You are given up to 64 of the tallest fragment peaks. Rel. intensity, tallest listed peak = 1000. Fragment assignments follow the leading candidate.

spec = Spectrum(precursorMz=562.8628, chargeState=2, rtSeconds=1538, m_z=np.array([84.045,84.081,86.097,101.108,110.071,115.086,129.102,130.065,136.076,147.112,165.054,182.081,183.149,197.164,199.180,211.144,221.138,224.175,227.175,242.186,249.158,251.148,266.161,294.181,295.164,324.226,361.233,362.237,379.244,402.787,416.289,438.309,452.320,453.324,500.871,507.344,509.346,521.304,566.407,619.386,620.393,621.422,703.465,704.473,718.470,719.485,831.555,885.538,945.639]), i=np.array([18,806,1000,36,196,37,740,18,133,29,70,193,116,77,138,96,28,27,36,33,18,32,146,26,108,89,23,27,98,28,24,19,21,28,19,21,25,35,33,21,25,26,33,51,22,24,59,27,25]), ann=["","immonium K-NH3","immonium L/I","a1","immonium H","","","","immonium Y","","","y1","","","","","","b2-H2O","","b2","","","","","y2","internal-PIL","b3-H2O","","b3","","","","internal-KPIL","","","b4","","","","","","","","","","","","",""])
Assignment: KIHKPILLY
Conf.: firm, 99%
Theoretical neutral mass: 1123.7118 Da | Error: -0.6 ppm | Share of listed intensity explained: 56% | Neutral mass: 1123.711 Da

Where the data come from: About 5 ug whole venom digested with an all-in-one trypsin kit, spiked with digested E. coli standard proteins; nanoLC C18 60 min gradient, Q Exactive HF data-dependent top-20 HCD, positive mode. The sample: organism: Hemiscolopendra marginata; material: whole venom; extract: tryptic digest with spiked E. coli protein standards. Cleavage enzyme: trypsin. The mass spectrometer was Q Exactive HF.